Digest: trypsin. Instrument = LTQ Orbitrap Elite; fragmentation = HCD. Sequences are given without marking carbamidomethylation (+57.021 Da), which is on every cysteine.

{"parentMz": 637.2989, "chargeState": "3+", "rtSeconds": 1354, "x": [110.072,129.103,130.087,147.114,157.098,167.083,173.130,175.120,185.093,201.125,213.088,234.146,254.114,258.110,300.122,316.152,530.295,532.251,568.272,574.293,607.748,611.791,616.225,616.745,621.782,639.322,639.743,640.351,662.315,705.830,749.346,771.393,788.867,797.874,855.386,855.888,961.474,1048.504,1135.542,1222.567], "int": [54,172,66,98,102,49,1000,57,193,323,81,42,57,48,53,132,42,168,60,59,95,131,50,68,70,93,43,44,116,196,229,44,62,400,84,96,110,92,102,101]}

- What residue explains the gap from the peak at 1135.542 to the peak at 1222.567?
  The distance between the peaks is 87.025, which fits the residue mass of serine (S), 87.032.

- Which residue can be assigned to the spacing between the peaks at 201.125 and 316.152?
  The residue matching the gap of 115.027 is aspartate (D), residue mass 115.027.

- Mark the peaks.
  147.114 y1 +K | 234.146 y2 +S | 961.474 y9 | 1048.504 y10 +S | 1135.542 y11 +S | 568.272 y11^2 | 1222.567 y12 +S | 611.791 y12^2 | 662.315 y13^2 +T | 705.830 y14^2 +S | 749.346 y15^2 +S | 797.874 y16^2 +P | 532.251 y16^3 | 855.386 y17^2 +D | 201.125 b2 +SL | 316.152 b3 +D | 129.103 y1-18 | 130.087 y1-17 | 788.867 y16-18^2 | 173.130 a2 | 157.098 PS-28 internal | 167.083 PS-18 internal | 185.093 PS internal | 213.088 DP internal | 300.122 DPS internal | 855.888 y17^2 13C

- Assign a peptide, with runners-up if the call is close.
  SLDPSSTSSSGSSRPENSK
Match confidence: 99%